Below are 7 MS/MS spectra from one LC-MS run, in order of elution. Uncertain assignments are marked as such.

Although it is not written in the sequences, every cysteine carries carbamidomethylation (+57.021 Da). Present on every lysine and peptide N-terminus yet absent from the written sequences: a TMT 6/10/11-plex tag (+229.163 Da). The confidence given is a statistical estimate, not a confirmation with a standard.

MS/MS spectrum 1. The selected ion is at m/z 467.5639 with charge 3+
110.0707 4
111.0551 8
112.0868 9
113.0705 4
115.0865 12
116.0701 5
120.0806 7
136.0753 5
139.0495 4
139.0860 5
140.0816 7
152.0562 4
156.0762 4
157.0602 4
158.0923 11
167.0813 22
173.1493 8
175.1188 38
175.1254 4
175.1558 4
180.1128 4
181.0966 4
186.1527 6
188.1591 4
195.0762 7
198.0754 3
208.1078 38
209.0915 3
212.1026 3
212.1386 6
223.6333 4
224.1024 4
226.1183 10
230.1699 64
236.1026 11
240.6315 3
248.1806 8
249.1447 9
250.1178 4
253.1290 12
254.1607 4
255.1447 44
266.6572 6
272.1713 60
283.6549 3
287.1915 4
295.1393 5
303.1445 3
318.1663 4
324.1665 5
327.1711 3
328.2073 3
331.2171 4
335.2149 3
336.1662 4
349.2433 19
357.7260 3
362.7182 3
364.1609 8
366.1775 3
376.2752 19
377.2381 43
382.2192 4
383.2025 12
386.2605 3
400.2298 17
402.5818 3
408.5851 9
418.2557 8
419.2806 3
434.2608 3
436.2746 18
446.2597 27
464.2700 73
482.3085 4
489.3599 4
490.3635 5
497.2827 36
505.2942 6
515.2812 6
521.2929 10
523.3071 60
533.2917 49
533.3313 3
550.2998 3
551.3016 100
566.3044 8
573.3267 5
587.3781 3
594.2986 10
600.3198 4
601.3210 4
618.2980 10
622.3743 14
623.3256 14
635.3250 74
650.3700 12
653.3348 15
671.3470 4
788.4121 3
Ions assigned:
ion	m/z
y(1) +R	175.1188
y(2) +P	272.1713
y(3) +Q	400.2298
y(4) +P	497.2827
y(4)++	249.1447
b(1) +F	377.2381
b(2) +S	464.2700
b(3) +S	551.3016
b(4) +V	650.3700
y(1)-NH3	158.0923
y(2)-H2O	254.1607
y(2)-NH3	255.1447
y(3)-H2O	382.2192
y(3)-NH3	383.2025
y(4)-NH3++	240.6315
y(5)-H3PO4	566.3044
y(5)-H3PO4++	283.6549
y(6)-H3PO4	653.3348
y(6)-H3PO4++	327.1711
b(2)-H2O	446.2597
b(3)-H2O	533.2917
a(1)	349.2433
a(2)	436.2746
a(3)	523.3071
a(4)	622.3743
internal PQ	226.1183
R-NH3 immonium	112.0868
F immonium	120.0806
tag ion	230.1699
Possible sequences:
  FSSVSS[+79.9663]PQPR [98%]

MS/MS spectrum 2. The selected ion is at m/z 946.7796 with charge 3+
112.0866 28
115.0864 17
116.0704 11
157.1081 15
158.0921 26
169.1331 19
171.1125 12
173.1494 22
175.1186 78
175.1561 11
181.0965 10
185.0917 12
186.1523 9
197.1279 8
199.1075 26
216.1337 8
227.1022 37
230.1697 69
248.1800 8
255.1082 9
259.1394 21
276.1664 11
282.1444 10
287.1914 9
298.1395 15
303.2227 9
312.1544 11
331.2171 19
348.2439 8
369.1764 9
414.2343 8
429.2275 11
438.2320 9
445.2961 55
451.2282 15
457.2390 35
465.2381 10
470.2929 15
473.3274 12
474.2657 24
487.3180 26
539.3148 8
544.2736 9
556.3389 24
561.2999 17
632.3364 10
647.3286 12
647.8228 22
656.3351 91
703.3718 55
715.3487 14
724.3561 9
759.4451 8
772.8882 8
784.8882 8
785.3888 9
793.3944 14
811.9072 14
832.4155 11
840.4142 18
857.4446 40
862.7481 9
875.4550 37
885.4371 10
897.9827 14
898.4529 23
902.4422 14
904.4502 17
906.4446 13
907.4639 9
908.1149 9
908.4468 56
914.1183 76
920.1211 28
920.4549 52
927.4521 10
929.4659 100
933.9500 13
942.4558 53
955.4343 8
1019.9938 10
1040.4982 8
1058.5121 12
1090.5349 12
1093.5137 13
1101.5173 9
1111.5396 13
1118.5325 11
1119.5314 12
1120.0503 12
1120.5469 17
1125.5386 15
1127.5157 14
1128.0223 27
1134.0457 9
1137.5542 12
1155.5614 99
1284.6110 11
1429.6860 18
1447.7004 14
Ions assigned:
ion	m/z
y(1) +R	175.1186
y(2) +T	276.1664
y(4) +PT	474.2657
y(5) +S	561.2999
y(6) +A	632.3364
y(7) +A	703.3718
y(8) +E	832.4155
y(9) +P	929.4659
y(9)++	465.2381
y(10) +E	1058.5121
y(11) +P	1155.5614
y(12)++ +R	656.3351
y(15)++ +PVD	811.9072
b(1) +T	331.2171
b(2) +R	487.3180
b(5) +SWD	875.4550
b(5)++	438.2320
b(14)++	955.4343
y(1)-H2O	157.1081
y(1)-NH3	158.0921
y(2)-NH3	259.1394
y(4)-NH3	457.2390
y(5)-NH3	544.2736
y(10)-H2O	1040.4982
y(11)-H2O	1137.5542
y(12)-H2O++	647.3286
y(12)-NH3++	647.8228
y(21)-H3PO4++	1127.5157
b(2)-NH3	470.2929
b(3)-H2O	556.3389
b(5)-H2O	857.4446
b(5)-H2O++	429.2275
b(8)-H3PO4	1118.5325
b(11)-H3PO4	1429.6860
b(11)-H3PO4++	715.3487
b(12)-H3PO4++	793.3944
b(14)-H3PO4++	906.4446
b(18)-H3PO4++	1090.5349
b(19)-H3PO4++	1134.0457
a(1)	303.2227
p-H3PO4+++	914.1183
internal PV-CO	169.1331
internal PT-CO	171.1125
internal PT-H2O	181.0965
internal SP	185.0917
internal PV	197.1279
internal PT	199.1075
internal PE	227.1022
internal PEA	298.1395
internal PVD	312.1544
internal PEAA	369.1764
R-NH3 immonium	112.0866
tag ion	230.1697
b(8)-H3PO4 isotope	1119.5314
y(21)-H3PO4++ isotope	1128.0223
Possible sequences:
  TRSWDSSS[+79.9663]PVDRPEPEAASPTTR [30%]
  TRSWDS[+79.9663]SSPVDRPEPEAASPTTR [25%]
  TRS[+79.9663]WDSSSPVDRPEPEAASPTTR [25%]
  TRSWDSS[+79.9663]SPVDRPEPEAASPTTR [15%]
Positional isomers that this scan does not fully resolve.

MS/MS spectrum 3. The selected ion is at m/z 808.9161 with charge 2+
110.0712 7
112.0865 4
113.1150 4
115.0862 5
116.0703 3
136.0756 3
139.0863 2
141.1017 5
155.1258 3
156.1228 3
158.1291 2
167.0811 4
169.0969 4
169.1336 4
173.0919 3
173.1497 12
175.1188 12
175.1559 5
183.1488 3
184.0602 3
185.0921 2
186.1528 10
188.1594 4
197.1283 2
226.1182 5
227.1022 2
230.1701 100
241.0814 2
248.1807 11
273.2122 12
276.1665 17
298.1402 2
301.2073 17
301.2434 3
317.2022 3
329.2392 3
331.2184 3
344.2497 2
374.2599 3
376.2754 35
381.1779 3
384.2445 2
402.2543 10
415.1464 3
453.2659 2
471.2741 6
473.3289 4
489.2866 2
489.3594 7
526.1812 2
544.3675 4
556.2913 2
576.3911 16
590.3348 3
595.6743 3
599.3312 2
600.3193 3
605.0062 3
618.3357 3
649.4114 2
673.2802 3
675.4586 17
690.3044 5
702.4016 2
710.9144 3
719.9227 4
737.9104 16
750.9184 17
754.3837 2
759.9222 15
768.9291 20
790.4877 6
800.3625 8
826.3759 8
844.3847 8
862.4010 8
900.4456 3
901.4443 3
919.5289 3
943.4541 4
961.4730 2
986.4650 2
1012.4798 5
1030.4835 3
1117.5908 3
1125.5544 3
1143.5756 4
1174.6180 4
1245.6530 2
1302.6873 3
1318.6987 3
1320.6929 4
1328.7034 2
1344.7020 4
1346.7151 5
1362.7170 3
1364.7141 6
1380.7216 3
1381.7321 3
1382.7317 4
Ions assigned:
ion	m/z
y(1) +K	376.2754
y(2) +I	489.3594
y(3) +S	576.3911
y(4) +V	675.4586
y(5) +D	790.4877
y(6) +E	919.5289
b(1) +A	301.2073
b(2) +T	402.2543
y(8)-H3PO4	1117.5908
b(2)-H2O	384.2445
b(3)-H3PO4	471.2741
b(4)-H3PO4	600.3193
b(6)-H3PO4	844.3847
b(7)-H3PO4	943.4541
b(8)-H3PO4	1030.4835
b(9)-H3PO4	1143.5756
a(1)	273.2122
a(2)	374.2599
p-H3PO4++	759.9222
tag ion	230.1701
Possible sequences:
  ATS[+79.9663]EEDVSIK [98%]

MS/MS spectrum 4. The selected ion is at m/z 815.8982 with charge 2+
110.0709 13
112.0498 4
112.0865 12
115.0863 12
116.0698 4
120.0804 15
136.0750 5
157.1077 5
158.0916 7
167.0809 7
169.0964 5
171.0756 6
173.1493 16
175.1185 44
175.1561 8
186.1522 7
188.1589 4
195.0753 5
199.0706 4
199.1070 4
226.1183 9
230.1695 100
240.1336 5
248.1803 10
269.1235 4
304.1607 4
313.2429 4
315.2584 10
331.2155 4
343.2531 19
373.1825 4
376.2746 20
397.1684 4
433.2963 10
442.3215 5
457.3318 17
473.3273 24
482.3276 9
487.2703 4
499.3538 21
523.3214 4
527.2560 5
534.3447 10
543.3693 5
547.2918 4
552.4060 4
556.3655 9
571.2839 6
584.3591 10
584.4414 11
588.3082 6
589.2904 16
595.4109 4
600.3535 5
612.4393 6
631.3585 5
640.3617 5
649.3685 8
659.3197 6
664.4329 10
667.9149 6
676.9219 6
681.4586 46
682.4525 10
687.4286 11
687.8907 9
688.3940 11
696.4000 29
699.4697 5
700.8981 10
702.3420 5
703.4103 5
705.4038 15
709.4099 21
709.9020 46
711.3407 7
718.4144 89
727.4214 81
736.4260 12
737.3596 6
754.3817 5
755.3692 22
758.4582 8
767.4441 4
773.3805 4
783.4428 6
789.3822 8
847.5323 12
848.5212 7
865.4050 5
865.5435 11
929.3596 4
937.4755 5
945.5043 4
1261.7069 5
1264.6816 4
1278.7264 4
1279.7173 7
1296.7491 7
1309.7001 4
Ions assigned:
ion	m/z
y(1) +R	175.1185
y(5)	588.3082
b(1) +L	343.2531
b(2) +R	499.3538
b(3) +L	612.4393
y(1)-H2O	157.1077
y(1)-NH3	158.0916
y(3)-NH3	373.1825
y(5)-NH3	571.2839
y(7)-H3PO4	754.3817
b(2)-NH3	482.3276
b(3)-NH3	595.4109
b(4)-H3PO4	681.4586
b(6)-H3PO4	945.5043
a(1)	315.2584
a(3)	584.4414
R-NH3 immonium	112.0865
tag ion	230.1695
Possible sequences:
  LRLS[+79.9663]PS[+79.9663]PTSQR [95%]

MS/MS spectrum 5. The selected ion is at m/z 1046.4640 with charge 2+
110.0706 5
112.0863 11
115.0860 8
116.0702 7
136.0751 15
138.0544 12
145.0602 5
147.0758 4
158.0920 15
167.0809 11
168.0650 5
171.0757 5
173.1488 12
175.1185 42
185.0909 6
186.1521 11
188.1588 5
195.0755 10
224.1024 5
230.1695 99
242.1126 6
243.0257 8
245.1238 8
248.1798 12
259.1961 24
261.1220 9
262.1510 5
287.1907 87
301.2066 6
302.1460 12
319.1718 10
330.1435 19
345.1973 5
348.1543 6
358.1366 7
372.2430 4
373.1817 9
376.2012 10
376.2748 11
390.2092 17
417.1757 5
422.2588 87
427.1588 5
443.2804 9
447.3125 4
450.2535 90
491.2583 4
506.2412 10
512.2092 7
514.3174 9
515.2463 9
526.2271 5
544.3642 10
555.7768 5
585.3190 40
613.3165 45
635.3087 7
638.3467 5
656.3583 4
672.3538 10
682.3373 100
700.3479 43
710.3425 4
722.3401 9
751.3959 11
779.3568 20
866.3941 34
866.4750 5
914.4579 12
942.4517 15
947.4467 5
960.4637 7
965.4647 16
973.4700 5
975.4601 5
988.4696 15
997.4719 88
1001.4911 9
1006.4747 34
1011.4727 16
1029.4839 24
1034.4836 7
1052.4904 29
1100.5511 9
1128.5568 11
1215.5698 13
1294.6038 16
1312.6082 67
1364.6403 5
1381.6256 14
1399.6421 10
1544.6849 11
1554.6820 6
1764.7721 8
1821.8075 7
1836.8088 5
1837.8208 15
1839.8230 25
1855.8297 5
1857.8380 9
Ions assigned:
ion	m/z
y(1) +R	175.1185
y(2) +S	262.1510
y(3) +G	319.1718
y(4) +A	390.2092
y(5) +T	491.2583
y(7) +GS	635.3087
y(8) +S	722.3401
y(9) +G	779.3568
y(10) +S	866.3941
y(11) +V	965.4647
y(12) +S	1052.4904
y(14) +PY	1312.6082
b(1) +G	287.1907
b(2) +Y	450.2535
b(3) +Y	613.3165
y(1)-NH3	158.0920
y(2)-NH3	245.1238
y(3)-NH3	302.1460
y(4)-NH3	373.1817
y(11)-H2O	947.4467
y(12)-H2O	1034.4836
y(14)-H2O	1294.6038
y(15)-H3PO4	1381.6256
y(16)-H3PO4	1544.6849
b(4)-H3PO4	682.3373
b(6)-H3PO4	942.4517
b(7)-H3PO4	1029.4839
b(8)-H3PO4	1128.5568
a(1)	259.1961
a(2)	422.2588
a(3)	585.3190
p-H3PO4++	997.4719
internal SG	145.0602
internal PY	261.1220
internal PYS-H2O	330.1435
internal PYS	348.1543
R-NH3 immonium	112.0863
Y immonium	136.0751
tag ion	230.1695
Possible sequences:
  GYYS[+79.9663]PYSVSGSGSTAGSR [60%]
  GYYSPYS[+79.9663]VSGSGSTAGSR [40%]
Positional isomers that this scan does not fully resolve.

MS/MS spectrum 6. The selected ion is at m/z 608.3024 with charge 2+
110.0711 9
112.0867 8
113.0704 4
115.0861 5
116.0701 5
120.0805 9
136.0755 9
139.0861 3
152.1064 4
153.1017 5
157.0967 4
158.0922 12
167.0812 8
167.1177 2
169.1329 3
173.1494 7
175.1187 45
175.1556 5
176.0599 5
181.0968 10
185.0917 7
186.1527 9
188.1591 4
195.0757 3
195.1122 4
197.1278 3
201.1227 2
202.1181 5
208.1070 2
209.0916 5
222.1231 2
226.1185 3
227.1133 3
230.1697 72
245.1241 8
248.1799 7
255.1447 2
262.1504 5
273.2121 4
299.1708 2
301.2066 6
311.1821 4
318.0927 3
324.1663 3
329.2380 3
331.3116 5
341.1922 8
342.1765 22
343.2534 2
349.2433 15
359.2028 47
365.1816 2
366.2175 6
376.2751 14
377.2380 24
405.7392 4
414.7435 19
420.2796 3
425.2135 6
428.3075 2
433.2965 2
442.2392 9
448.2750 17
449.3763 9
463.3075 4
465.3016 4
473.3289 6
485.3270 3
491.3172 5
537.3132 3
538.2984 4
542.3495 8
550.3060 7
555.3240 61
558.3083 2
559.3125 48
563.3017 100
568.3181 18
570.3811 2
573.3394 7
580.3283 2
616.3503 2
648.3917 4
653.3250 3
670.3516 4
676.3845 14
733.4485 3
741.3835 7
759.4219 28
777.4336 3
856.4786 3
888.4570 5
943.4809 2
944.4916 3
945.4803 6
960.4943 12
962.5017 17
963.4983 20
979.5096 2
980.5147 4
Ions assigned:
ion	m/z
y(1) +R	175.1187
y(3) +SP	359.2028
b(3) +M[+15.9949]SV	563.3017
b(4) +L	676.3845
y(1)-NH3	158.0922
y(2)-NH3	255.1447
y(3)-H2O	341.1922
y(3)-NH3	342.1765
y(4)-H3PO4	442.2392
y(5)-H3PO4	555.3240
b(5)-H3PO4	759.4219
a(4)	648.3917
p-H3PO4++	559.3125
internal SP-CO	157.0967
internal SP-H2O	167.0812
internal SP	185.0917
R-NH3 immonium	112.0867
tag ion	230.1697
Possible sequences:
  M[+15.9949]SVLT[+79.9663]SPR [35%]
  M[+15.9949]SVLT[+79.9663]PSR [30%]
  M[+15.9949]SVLTS[+79.9663]PR [15%]

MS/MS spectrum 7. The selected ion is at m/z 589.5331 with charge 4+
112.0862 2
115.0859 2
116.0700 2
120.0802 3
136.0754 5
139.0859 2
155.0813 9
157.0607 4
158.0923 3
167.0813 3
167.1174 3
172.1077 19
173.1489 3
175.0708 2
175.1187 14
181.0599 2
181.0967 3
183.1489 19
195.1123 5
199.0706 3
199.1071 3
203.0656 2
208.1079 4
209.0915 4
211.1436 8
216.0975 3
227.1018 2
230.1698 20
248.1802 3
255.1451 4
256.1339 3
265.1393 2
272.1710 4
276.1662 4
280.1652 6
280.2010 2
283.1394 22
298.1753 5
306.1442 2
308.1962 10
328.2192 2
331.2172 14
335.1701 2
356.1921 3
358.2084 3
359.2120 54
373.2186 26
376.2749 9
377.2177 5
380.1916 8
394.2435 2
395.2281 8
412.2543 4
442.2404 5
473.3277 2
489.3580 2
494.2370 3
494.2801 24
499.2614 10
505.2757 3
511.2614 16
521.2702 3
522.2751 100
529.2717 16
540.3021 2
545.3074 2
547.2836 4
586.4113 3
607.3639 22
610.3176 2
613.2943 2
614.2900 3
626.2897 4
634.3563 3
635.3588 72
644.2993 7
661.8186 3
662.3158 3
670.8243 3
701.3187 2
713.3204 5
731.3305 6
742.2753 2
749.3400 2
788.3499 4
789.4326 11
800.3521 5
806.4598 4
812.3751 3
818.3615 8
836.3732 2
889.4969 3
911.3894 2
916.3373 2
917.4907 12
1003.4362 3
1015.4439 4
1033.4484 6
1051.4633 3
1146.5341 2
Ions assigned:
ion	m/z
y(1) +R	175.1187
y(2) +T	276.1662
y(3) +P	373.2186
y(6) +DSS[+79.9663]	742.2753
y(8) +SS	916.3373
b(1) +E	359.2120
b(2) +Y	522.2751
b(3) +I	635.3588
b(5) +PG	789.4326
b(6) +Q	917.4907
y(1)-NH3	158.0923
y(3)-NH3	356.1921
y(4)-H3PO4	442.2404
y(5)-H3PO4	529.2717
y(5)-H3PO4++	265.1393
y(6)-H3PO4	644.2993
y(7)-H3PO4	731.3305
y(8)-H3PO4	818.3615
y(10)-H3PO4	1033.4484
y(11)-H3PO4	1146.5341
y(13)-H3PO4++	670.8243
a(1)	331.2172
a(2)	494.2801
a(3)	607.3639
a(6)	889.4969
internal PG	155.0813
internal SS-H2O	157.0607
internal PP-CO	167.1174
internal SS	175.0708
internal PT-H2O	181.0967
internal IP-CO	183.1489
internal PP	195.1123
internal PT	199.1071
internal SD	203.0656
internal IP	211.1436
internal SQ	216.0975
internal PLS-H2O	280.1652
internal PGQ	283.1394
internal PLS	298.1753
internal PPL	308.1962
internal PGQP	380.1916
internal PPLS	395.2281
internal PPLSQS	610.3176
R-NH3 immonium	112.0862
Y immonium	136.0754
tag ion	230.1698
Possible sequences:
  EYIPGQPPLSQSSDSS[+79.9663]PTR [95%]

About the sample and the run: The material is from Homo sapiens. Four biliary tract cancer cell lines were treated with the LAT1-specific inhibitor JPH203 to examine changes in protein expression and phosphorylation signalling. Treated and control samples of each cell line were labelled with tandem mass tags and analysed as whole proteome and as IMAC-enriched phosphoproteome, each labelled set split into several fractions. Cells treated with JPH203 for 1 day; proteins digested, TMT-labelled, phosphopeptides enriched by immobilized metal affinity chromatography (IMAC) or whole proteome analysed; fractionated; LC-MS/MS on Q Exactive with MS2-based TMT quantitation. Sample conditions: strain: HuCCT1; material: biliary tract cancer cells; extract: IMAC phosphopeptide enrichment. Cleaved with trypsin. Measured on Q Exactive.